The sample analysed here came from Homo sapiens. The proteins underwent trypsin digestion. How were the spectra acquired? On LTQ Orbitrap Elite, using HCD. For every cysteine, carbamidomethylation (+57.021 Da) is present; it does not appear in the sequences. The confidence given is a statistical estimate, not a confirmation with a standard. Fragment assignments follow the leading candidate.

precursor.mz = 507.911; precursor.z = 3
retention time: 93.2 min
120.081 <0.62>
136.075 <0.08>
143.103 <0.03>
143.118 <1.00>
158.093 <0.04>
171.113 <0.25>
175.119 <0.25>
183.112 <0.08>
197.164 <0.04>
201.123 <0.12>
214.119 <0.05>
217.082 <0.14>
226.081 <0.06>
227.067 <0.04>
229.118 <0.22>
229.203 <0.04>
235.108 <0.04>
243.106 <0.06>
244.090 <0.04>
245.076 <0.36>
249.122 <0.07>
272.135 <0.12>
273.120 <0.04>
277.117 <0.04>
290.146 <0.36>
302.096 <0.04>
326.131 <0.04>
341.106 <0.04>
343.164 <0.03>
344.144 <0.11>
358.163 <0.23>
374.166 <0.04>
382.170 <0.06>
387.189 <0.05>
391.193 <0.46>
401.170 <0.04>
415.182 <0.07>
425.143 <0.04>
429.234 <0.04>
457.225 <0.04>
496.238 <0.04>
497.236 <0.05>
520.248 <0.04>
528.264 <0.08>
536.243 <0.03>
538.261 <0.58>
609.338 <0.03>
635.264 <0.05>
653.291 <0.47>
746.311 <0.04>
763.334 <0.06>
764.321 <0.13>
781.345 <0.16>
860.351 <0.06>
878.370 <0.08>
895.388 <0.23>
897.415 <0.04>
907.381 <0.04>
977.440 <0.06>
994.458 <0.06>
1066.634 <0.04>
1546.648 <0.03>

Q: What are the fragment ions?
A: y1 175.12, y2 290.15, y3 391.19, y4 538.26, y5 653.29, y6 781.35, y7 895.39, y8 994.46, b2 171.11, b5 528.26, y1-NH3 158.09, y2-H2O 272.14, y2-NH3 273.12, y3-NH3 374.17, y4-H2O 520.25, y6-H2O 763.33, y6-NH3 764.32, y6-H2O++ 382.17, y7-NH3 878.37, y8-NH3 977.44, a2 143.12, int(ID-CO) 201.12, int(VN) 214.12, int(TN[+0.9840]) 217.08, int(DE-H2O) 227.07, int(ID) 229.12, int(NQ) 243.11, int(DE) 245.08, int(FT) 249.12, int(DEV) 344.14, int(IDE) 358.16, imm(F) 120.08

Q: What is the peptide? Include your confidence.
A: GLIDEVNQDFTN[+0.9840]R [0.99]